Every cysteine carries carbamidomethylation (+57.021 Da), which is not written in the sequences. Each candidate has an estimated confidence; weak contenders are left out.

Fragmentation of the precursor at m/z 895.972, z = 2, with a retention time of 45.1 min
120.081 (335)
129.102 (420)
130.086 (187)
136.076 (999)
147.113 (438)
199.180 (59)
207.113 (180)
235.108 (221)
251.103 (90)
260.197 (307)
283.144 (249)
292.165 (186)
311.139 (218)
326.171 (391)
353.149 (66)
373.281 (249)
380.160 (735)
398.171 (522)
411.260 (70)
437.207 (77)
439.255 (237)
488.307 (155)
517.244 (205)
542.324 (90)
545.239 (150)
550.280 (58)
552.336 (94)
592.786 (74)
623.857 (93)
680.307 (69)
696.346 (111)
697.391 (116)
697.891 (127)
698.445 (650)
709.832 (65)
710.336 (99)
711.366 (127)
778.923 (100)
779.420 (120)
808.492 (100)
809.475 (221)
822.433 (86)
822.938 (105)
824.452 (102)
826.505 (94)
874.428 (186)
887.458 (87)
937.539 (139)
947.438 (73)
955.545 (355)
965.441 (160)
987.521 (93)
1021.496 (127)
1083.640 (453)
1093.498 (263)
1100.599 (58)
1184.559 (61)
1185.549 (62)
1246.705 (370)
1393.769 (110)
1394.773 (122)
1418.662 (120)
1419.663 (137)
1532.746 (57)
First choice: FSYFYKEQPLDLIK 0.99
Elemental formula: C88H127N17O23 | Backbone bonds with an ion: 12 of 13 | Order not shown by the fragments: P9-L10
Peak labels:
136.08 Y immonium
380.16 b3-18
698.45 y6
398.17 b3
1083.64 y9
147.11 y1
129.10 y1-18
326.17 int PLD
1246.71 y10
955.55 y8
120.08 F immonium
260.20 y2
1093.50 b8
283.14 int YF-28
373.28 y3
439.26 int PLDL
809.48 y7-17
235.11 b2
311.14 int YF
517.24 a4
130.09 y1-17
292.17 int YK
207.11 a2
965.44 b7
488.31 y4
545.24 b4
937.54 y8-18
1419.66 b11 M+1
697.89 y11^2 M+1
1394.77 y11 M+1
779.42 y12^2 M+1
1418.66 b11
697.39 y11^2
1393.77 y11
822.94 y13^2 M+1
778.92 y12^2
808.49 y7-18
710.34 b11^2 M+1
826.51 y7
552.34 int PLDLI
623.86 y10^2
251.10 int SY
542.32 y9^2
887.46 parent-17^2
822.43 y13^2
947.44 b7-18
709.83 b11^2

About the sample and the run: Recorded for this sample: run type: standard. Note that fragmentation was by HCD. Source: synthetic peptides.